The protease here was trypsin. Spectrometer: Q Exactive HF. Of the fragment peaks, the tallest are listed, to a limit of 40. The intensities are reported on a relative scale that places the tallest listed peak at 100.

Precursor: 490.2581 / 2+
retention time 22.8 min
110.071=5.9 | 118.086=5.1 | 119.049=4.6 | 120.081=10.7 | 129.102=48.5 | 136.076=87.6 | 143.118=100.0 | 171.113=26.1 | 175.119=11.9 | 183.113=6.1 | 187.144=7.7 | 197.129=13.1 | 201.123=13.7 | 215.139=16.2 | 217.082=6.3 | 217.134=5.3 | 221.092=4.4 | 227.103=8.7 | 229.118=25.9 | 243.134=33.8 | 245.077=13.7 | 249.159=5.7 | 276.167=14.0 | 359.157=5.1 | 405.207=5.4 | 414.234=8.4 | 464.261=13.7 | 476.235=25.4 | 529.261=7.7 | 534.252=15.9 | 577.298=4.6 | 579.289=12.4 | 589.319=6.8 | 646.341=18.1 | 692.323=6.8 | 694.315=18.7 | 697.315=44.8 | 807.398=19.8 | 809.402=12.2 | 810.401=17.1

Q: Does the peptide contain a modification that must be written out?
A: No, none to report.

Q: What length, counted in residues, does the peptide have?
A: 9 amino acid residues.

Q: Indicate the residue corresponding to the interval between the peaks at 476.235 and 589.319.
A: The two peaks differ by 113.084; this matches leucine or isoleucine (L/I), residue mass 113.084.

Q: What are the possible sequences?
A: GLYGIKDDV
Confidence: high

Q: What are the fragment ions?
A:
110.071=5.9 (?) | 118.086=5.1 (y(1)) | 119.049=4.6 (?) | 120.081=10.7 (?) | 129.102=48.5 (?) | 136.076=87.6 (Imm-Y) | 143.118=100.0 (a(2)) | 171.113=26.1 (b(2)) | 175.119=11.9 (?) | 183.113=6.1 (?) | 187.144=7.7 (?) | 197.129=13.1 (?) | 201.123=13.7 (?) | 215.139=16.2 (?) | 217.082=6.3 (?) | 217.134=5.3 (?) | 221.092=4.4 (?) | 227.103=8.7 (?) | 229.118=25.9 (?) | 243.134=33.8 (?) | 245.077=13.7 (?) | 249.159=5.7 (?) | 276.167=14.0 (?) | 359.157=5.1 (int(KDD)) | 405.207=5.4 (y(7)^2+) | 414.234=8.4 (int(GIKD)) | 464.261=13.7 (?) | 476.235=25.4 (y(4)) | 529.261=7.7 (?) | 534.252=15.9 (?) | 577.298=4.6 (?) | 579.289=12.4 (?) | 589.319=6.8 (y(5)) | 646.341=18.1 (y(6)) | 692.323=6.8 (?) | 694.315=18.7 (?) | 697.315=44.8 (?) | 807.398=19.8 (?) | 809.402=12.2 (y(7)) | 810.401=17.1 (?)